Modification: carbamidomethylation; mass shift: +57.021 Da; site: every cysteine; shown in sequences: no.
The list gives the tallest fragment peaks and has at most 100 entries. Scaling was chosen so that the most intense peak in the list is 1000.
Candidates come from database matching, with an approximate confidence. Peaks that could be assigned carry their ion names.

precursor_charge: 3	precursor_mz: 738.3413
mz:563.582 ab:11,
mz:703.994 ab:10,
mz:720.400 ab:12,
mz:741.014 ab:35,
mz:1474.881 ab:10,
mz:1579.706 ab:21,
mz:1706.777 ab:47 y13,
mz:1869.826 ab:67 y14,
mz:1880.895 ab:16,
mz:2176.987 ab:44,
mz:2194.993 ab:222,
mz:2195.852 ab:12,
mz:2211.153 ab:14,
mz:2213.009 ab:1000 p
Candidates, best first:
* EK[hydroxyisobutyryl]YQEEFEHFQQELDK, probability 35%
* other, probability 65%

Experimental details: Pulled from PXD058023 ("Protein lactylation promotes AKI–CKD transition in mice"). Sample organism: Mus musculus. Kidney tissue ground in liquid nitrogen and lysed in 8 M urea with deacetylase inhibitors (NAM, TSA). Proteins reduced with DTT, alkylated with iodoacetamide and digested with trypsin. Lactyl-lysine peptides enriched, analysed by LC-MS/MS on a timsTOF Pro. Experimental condition: material: kidney. The digesting enzyme was trypsin. Note that the instrument was timsTOF Pro. Fragments with a clear isotope pattern were recalculated as singly charged ions.